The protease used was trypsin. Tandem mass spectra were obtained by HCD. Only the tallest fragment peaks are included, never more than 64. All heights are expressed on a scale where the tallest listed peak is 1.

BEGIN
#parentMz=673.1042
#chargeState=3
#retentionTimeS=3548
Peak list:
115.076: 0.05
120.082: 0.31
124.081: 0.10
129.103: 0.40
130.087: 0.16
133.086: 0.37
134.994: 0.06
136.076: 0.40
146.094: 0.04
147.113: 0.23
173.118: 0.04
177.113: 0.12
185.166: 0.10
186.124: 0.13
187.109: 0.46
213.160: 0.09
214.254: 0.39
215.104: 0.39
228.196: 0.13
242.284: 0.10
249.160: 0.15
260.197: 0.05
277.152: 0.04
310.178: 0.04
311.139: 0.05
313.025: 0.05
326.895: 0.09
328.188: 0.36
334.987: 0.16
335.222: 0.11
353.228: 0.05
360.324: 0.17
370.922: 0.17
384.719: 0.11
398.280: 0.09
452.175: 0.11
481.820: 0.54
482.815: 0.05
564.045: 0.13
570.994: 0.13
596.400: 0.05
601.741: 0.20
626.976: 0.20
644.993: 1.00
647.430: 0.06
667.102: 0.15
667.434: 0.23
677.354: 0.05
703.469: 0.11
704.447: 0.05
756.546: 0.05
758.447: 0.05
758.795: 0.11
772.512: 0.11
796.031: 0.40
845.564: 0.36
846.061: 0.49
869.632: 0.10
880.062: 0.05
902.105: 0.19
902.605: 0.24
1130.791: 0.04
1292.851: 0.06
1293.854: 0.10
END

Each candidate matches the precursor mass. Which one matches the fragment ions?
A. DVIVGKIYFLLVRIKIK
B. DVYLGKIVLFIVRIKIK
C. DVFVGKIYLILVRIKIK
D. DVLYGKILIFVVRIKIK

A, which is DVIVGKIYFLLVRIKIK. Number of matched b and y ions: 11 for A, 6 for B, 6 for C and 7 for D.

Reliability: almost certain
What each peak is: 147.113 y1 +K; 260.197 y2 +I; 756.546 y6; 869.632 y7 +L; 1292.851 y10 +YFL; 703.469 y11^2+ +I; 796.031 y13^2+ +GK; 845.564 y14^2+ +V; 564.045 y14^3+; 902.105 y15^2+ +I; 601.741 y15^3+; 215.104 b2 +DV; 328.188 b3 +I; 129.103 y1-18; 130.087 y1-17; 310.178 b3-18; 187.109 a2; 667.102 precursor-18^3+; 667.434 precursor-17^3+; 398.280 int IVGK; 120.082 immonium F; 136.076 immonium Y; 846.061 y14^2+ isotope; 902.605 y15^2+ isotope